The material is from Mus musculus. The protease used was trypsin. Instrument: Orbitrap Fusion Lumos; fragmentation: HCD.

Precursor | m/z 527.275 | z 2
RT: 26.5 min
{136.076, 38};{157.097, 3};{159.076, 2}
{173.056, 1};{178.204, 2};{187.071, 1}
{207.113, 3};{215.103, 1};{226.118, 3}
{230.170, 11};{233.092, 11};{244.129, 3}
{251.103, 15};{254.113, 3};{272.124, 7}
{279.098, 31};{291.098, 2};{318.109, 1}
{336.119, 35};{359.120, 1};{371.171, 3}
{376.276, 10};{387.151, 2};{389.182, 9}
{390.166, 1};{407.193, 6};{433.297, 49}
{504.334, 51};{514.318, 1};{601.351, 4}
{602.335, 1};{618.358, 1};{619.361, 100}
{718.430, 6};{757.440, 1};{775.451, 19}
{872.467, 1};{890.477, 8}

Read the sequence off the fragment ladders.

The precursor ion at m/z 527.275 carries charge 2+, so its neutral mass is 1052.535 Da.

Here is the y series, read from the C-terminus and starting from water plus a proton (19.018):
y1 376.276: +357.258 = K(+229.16)
y2 433.297: +57.021 = G
y3 504.334: +71.037 = A
y4 619.361: +115.027 = D
y5 718.430: +99.069 = V
y6 775.451: +57.021 = G
y7 890.477: +115.026 = D
Step from the last y ion to MH+: 163.07 = Y

Reading the b ions from the N-terminus, with a proton (1.007) as the start:
b2 279.098: +278.091 = a gap that fits D + Y, or F + M, or M + M(+15.99) (order open)
b3 336.119: +57.021 = G

The matched peptide is YDGVDAGK(tmt), calculated mass 1052.534 Da.

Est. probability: 0.99
Annotation: [(136.076, "imm(Y)"), (157.097, "GV internal"), (159.076, "DA-CO internal"), (173.056, "DG internal"), (187.071, "DA internal"), (215.103, "VD internal"), (230.170, "whole tag"), (251.103, "a2"), (272.124, "DGV internal"), (279.098, "b2"), (318.109, "b3-H2O"), (336.119, "b3"), (376.276, "y1"), (387.151, "DGVD internal"), (433.297, "y2"), (504.334, "y3"), (601.351, "y4-H2O"), (602.335, "y4-NH3"), (619.361, "y4"), (718.430, "y5"), (757.440, "y6-H2O"), (775.451, "y6"), (872.467, "y7-H2O"), (890.477, "y7")]